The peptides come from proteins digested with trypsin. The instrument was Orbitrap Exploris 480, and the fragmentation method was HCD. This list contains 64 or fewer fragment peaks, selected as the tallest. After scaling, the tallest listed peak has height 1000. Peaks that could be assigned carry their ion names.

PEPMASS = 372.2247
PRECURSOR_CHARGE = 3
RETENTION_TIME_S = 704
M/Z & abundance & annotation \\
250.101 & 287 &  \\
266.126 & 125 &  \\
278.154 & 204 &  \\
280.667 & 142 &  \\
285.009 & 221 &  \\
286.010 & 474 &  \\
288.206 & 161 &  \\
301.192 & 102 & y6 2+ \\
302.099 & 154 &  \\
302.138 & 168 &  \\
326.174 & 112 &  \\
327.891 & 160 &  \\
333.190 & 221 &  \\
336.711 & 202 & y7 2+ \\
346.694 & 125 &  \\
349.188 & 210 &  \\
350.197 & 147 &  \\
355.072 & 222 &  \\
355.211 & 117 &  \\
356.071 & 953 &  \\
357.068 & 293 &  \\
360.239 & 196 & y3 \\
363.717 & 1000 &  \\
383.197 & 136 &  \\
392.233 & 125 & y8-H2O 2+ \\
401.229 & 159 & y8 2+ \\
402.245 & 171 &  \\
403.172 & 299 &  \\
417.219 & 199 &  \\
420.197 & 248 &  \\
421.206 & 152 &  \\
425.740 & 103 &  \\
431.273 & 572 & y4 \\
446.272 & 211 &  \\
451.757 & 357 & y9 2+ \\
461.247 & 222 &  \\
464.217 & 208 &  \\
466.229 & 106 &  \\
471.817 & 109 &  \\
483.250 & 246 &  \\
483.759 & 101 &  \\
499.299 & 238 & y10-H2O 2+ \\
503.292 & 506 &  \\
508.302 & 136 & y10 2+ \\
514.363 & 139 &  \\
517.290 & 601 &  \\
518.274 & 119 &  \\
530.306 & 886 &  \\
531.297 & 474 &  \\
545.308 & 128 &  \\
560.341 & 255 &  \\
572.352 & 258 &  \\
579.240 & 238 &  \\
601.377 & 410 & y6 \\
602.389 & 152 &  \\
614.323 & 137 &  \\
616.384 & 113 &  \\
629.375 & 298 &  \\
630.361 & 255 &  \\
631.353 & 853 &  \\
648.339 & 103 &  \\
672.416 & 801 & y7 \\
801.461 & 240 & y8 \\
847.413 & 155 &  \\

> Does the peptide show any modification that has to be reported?
Nope.

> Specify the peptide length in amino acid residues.
The peptide has 11 residues.

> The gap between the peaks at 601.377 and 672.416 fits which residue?
For a gap of 71.039, the match is alanine (A), with residue mass 71.037.

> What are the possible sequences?
VLTEAAVAGKR [0.99]
Probable co-eluting peptide: QHPGIDDAMK [z=3] - b2 266.126, y2 278.154, y3 349.188, b4 420.197, y4 464.217, y5 579.240